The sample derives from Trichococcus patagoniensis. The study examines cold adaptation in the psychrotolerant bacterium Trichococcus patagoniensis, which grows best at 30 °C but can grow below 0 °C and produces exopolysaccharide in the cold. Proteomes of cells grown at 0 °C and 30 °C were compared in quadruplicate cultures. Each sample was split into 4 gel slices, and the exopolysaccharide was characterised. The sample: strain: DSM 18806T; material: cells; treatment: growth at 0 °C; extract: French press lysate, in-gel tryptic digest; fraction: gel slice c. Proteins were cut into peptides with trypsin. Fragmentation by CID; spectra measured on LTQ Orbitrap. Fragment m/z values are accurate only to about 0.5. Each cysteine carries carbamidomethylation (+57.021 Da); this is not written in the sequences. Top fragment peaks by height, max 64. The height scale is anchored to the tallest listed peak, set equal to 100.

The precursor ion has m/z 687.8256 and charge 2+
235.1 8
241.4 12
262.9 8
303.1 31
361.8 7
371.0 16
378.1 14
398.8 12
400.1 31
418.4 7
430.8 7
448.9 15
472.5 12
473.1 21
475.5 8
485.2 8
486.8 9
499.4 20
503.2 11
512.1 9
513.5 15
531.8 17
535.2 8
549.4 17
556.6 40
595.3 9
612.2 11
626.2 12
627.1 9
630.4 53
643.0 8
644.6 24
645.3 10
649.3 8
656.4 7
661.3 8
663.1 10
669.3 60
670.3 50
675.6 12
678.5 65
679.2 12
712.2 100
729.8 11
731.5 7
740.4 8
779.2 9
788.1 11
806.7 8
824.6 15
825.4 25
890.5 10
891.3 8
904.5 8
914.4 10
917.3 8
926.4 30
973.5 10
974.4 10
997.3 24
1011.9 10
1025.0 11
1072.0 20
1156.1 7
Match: DFDATLYMDRK (99%)
Matched intensity: 47%; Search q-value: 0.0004; Organism: Trichococcus patagoniensis; Stretches of unproven order: M8-D9, R10-K11
Fragment ions:
303.1,y2
549.4,y4
712.2,y5
825.4,y6
926.4,y7
997.3,y8
499.4,y8^2
556.6,y9^2
630.4,y10^2
262.9,b2
378.1,b3
448.9,b4
663.1,b6
400.1,y3-H2O
430.8,b4-H2O
645.3,b6-H2O
235.1,a2
678.5,parent-H2O^2